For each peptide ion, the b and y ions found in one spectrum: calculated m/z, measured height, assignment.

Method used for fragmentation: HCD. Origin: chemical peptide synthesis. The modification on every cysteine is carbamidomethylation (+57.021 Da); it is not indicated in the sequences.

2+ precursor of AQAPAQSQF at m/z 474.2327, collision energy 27
(166.086, 0.970) <y1>
(200.103, 1.000) <b2>
(271.140, 0.570) <b3>
(294.145, 0.110) <y2>
(368.193, 0.340) <b4>
(381.177, 0.230) <y3>
(439.230, 0.270) <b5>
(567.289, 0.510) <b6>
(654.321, 0.180) <b7>
(677.325, 0.490) <y6>
(748.362, 0.380) <y7>
(782.379, 0.210) <b8>

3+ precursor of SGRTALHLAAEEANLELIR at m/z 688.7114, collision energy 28
(175.119, 0.120) <y1>
(288.203, 0.060) <y2>
(362.198, 1.000) <b7++>
(401.287, 0.100) <y3>
(418.741, 0.800) <b8++>
(454.259, 0.920) <b9++>
(473.247, 0.040) <b5>
(489.778, 0.420) <b10++>
(530.330, 0.120) <y4>
(554.299, 0.440) <b11++>
(586.331, 0.240) <b6>
(618.820, 0.440) <b12++>
(643.414, 0.100) <y5>
(654.339, 0.200) <b13++>
(711.360, 0.140) <b14++>
(723.390, 0.320) <b7>
(739.902, 0.040) <y13++>
(757.457, 0.220) <y6>
(767.902, 0.100) <b15++>
(828.494, 0.360) <y7>
(832.424, 0.120) <b16++>
(836.474, 0.080) <b8>
(907.511, 0.040) <b9>
(957.536, 0.300) <y8>
(1086.579, 0.300) <y9>
(1157.616, 0.500) <y10>
(1228.653, 0.520) <y11>
(1236.633, 0.020) <b12>
(1341.737, 0.080) <y12>

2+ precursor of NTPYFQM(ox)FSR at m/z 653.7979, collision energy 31
(175.119, 0.050) <y1>
(216.098, 0.230) <b2>
(262.151, 0.040) <y2>
(409.219, 0.070) <y3>
(416.195, 0.030) <y6++>
(497.726, 0.040) <y7++>
(546.253, 1.000) <y8++>
(556.255, 0.100) <y4>
(596.776, 0.040) <y9++>
(684.313, 0.230) <y5>
(831.382, 0.560) <y6>
(994.445, 0.310) <y7>
(1091.498, 0.600) <y8>

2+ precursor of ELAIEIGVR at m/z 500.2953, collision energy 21
(175.119, 0.050) <y1>
(243.134, 0.300) <b2>
(274.187, 0.030) <y2>
(314.171, 0.200) <b3>
(331.209, 0.410) <y3>
(343.713, 0.130) <y6++>
(379.232, 0.100) <y7++>
(427.255, 0.050) <b4>
(435.774, 0.020) <y8++>
(444.293, 0.370) <y4>
(556.298, 0.030) <b5>
(573.336, 1.000) <y5>
(686.420, 0.270) <y6>
(757.457, 0.450) <y7>

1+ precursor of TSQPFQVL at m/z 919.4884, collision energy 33
(132.102, 0.260) <y1>
(189.087, 0.060) <b2>
(231.170, 0.040) <y2>
(317.146, 0.220) <b3>
(359.229, 0.240) <y3>
(414.198, 0.210) <b4>
(506.297, 0.080) <y4>
(561.267, 0.230) <b5>
(603.350, 1.000) <y5>
(689.325, 0.280) <b6>
(731.409, 0.050) <y6>
(788.394, 0.150) <b7>

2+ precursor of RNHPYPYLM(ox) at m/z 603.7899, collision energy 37
(166.053, 0.640) <y1>
(253.135, 0.050) <b4++>
(271.151, 0.100) <b2>
(279.137, 0.460) <y2>
(334.667, 0.480) <b5++>
(383.193, 0.110) <b6++>
(408.210, 0.560) <b3>
(442.201, 0.050) <y3>
(464.725, 0.100) <b7++>
(505.263, 0.070) <b4>
(539.253, 0.240) <y4>
(668.326, 1.000) <b5>
(702.317, 0.020) <y5>
(765.379, 0.030) <b6>
(799.370, 0.010) <y6>
(928.442, 0.240) <b7>
(1041.526, 0.050) <b8>

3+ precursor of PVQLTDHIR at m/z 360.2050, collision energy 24
(175.119, 0.333) <y1>
(197.128, 0.524) <b2>
(213.135, 0.405) <y3++>
(270.648, 0.119) <y4++>
(288.203, 0.452) <y2>
(321.172, 0.238) <y5++>
(325.187, 0.452) <b3>
(377.714, 0.286) <y6++>
(396.206, 0.048) <b7++>
(425.262, 0.738) <y3>
(438.271, 0.143) <b4>
(441.743, 0.452) <y7++>
(491.277, 0.571) <y8++>
(540.289, 0.548) <y4>
(641.337, 1.000) <y5>
(654.346, 0.071) <b6>
(754.421, 0.857) <y6>
(882.479, 0.071) <y7>

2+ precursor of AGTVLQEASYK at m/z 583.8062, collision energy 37
(129.066, 0.100) <b2>
(147.113, 0.390) <y1>
(230.114, 0.620) <b3>
(310.176, 0.400) <y2>
(329.182, 0.100) <b4>
(363.177, 0.010) <y6++>
(397.208, 0.550) <y3>
(419.719, 0.030) <y7++>
(468.245, 0.430) <y4>
(469.253, 0.060) <y8++>
(597.288, 0.510) <y5>
(699.367, 0.010) <b7>
(725.346, 0.420) <y6>
(838.430, 1.000) <y7>
(937.499, 0.180) <y8>
(1038.547, 0.020) <y9>
(1095.568, 0.030) <y10>

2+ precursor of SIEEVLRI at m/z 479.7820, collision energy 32
(132.102, 0.100) <y1>
(201.123, 0.180) <b2>
(288.203, 0.120) <y2>
(330.166, 0.040) <b3>
(401.287, 0.110) <y3>
(500.355, 0.150) <y4>
(629.398, 0.220) <y5>
(758.441, 1.000) <y6>